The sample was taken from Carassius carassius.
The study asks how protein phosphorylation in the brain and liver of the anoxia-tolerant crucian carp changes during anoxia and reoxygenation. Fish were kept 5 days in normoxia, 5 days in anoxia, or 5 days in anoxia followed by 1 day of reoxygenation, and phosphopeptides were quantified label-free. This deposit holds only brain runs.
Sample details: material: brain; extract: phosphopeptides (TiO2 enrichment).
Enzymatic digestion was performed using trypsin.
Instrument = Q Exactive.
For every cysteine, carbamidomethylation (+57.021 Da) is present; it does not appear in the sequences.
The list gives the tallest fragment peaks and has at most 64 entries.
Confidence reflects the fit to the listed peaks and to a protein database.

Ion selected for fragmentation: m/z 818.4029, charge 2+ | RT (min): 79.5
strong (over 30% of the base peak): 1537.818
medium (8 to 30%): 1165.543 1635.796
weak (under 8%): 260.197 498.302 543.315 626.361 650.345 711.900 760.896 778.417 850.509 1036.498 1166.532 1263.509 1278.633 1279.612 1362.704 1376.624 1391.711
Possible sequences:
1) DIIRQPS[+79.9663]EDEIIK	high, 99%
Modifications: phosphorylation on S7; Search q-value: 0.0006
Peaks accounted for: 260.197 -> y2, 760.896 -> y12++, 498.302 -> b4, 626.361 -> b5, 1263.509 -> b10, 1376.624 -> b11, 711.900 -> y12-H3PO4++, 1036.498 -> b9-H3PO4, 1165.543 -> b10-H3PO4, 1278.633 -> b11-H3PO4, 1391.711 -> b12-H3PO4, 1635.796 -> prec